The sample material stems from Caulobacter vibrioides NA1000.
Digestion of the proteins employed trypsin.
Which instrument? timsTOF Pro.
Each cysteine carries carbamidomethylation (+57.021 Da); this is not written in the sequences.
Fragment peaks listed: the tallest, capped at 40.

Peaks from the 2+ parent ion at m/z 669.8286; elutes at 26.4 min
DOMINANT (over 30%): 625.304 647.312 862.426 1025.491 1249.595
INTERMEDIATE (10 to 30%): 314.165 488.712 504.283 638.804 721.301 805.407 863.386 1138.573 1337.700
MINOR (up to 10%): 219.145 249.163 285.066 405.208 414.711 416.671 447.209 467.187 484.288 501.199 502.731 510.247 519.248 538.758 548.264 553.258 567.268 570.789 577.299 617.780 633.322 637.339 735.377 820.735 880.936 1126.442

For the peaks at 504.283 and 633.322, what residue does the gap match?
The match is glutamate (E): gap 129.039, residue mass 129.043.

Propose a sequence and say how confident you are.
AEIYGATEISER, probability 99%

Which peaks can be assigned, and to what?
ion	m/z
y4	504.283
y5	633.322
y7	805.407
y8	862.426
y9	1025.491
y10	1138.573
y11-H2O	1249.595
y11-H2O^2	625.304

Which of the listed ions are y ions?
y4, y5, y7, y8, y9 and y10.

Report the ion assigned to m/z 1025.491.
The identity of the m/z 1025.491 peak is y9: the last 9 residues (YGATEISER), charge 1+.